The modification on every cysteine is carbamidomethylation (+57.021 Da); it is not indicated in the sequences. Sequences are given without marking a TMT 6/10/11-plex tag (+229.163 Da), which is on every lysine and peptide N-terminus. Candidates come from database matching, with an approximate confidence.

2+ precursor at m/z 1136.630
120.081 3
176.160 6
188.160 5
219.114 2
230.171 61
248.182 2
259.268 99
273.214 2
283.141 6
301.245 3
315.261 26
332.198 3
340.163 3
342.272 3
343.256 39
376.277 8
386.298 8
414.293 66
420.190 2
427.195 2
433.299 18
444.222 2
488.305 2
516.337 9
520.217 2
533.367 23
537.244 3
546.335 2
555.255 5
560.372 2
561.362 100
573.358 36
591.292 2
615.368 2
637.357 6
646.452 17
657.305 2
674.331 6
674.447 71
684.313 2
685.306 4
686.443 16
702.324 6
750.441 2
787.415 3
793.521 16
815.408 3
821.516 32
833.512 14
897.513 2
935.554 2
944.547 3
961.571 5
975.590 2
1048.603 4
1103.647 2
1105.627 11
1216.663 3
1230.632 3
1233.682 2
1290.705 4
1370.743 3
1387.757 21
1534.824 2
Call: IAFLFPGQGSQFIGM[+15.9949]GK
Posterior probability: 0.99
PTMs: oxidation on M15
Chemical formula: C101[13C]8H168N22[15N]2O26S
Calculated monoisotopic mass: 2271.2491 Da
Share of listed intensity explained: 79%
Backbone bonds with an ion: 12 of 16
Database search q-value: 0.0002
Organism: Bacillus subtilis
Fragment matches: {"120.081": "imm F", "219.114": "internal AF", "230.171": "whole tag", "283.141": "internal PGQ", "315.261": "a1", "332.198": "internal AFL", "340.163": "internal PGQG", "343.256": "b1", "376.277": "y1", "386.298": "a2", "414.293": "b2", "420.190": "internal GSQF", "427.195": "internal PGQGS", "433.299": "y2", "516.337": "y3-CH4SO", "533.367": "a3", "555.255": "internal PGQGSQ", "561.362": "b3", "573.358": "y4-CH4SO", "637.357": "y4", "646.452": "a4", "674.447": "b4", "686.443": "y5-CH4SO", "750.441": "y5", "793.521": "a5", "821.516": "b5", "833.512": "y6-CH4SO", "897.513": "y6", "961.571": "y7-CH4SO", "975.590": "b7", "1048.603": "y8-CH4SO", "1103.647": "b8", "1105.627": "y9-CH4SO", "1233.682": "y10-CH4SO", "1290.705": "y11-CH4SO", "1387.757": "y12-CH4SO", "1534.824": "y13-CH4SO"}

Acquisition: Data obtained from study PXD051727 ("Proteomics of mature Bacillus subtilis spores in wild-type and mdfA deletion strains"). The specimen is from Bacillus subtilis PY79. Conditions of this sample: strain: PY79; material: mature spores; extract: high pH reversed-phase peptide fraction; fraction: 8. Protease: trypsin. The mass spectrometer was Orbitrap Fusion.